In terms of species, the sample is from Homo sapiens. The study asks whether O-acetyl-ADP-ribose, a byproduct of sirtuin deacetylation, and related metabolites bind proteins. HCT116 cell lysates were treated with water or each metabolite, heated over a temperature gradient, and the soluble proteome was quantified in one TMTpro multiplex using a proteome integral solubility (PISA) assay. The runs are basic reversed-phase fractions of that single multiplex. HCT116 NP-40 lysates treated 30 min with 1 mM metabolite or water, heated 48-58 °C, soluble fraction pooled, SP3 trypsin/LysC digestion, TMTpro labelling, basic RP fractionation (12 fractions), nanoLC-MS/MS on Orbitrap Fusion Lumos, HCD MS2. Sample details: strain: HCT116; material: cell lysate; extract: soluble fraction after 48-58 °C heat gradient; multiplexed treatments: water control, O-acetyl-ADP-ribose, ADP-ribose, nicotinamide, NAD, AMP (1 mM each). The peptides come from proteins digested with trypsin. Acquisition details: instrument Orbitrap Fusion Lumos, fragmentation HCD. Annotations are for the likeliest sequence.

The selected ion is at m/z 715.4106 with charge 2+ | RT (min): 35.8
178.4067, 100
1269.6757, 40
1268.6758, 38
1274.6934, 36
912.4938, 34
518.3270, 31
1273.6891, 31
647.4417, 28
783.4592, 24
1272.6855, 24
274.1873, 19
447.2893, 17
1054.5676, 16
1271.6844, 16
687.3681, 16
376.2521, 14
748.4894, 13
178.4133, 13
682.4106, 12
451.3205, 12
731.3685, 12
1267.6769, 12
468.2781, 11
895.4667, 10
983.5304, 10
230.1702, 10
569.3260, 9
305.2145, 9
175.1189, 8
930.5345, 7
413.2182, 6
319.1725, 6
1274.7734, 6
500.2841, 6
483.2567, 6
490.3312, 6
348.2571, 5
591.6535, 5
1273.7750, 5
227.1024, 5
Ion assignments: y1 +R (175.1189) | y2 +V (274.1873) | y4 +PE (500.2841) | y8 (912.4938) | y9 +A (983.5304) | y10 +A (1054.5676) | b1 +(+304.21)-A (376.2521) | b2 +A (447.2893) | b3 +A (518.3270) | b7 (930.5345) | y4-NH3 (483.2567) | y8-NH3 (895.4667) | a1 (348.2571) | a3 (490.3312) | internal-PPAF (413.2182) | tag ion (305.2145)
Peptide: (+304.21)-AAAPPAFPEVR
Assignment confidence: near certain
PTMs: a TMTpro tag on the N-terminus
Monoisotopic mass: 1428.8050 Da
Error: +1.2 ppm
Matched intensity: 29%
Bonds covered: 6 of 10
Source protein: G protein-regulated inducer of neurite outgrowth 1 (GPRIN1, Q7Z2K8)
Protein positions: 880-890
Species: Homo sapiens
Precursor neutral mass: 1428.807 Da
Termini: one end was not made by the enzyme
Order not shown by the fragments: P4-F7, P8-E9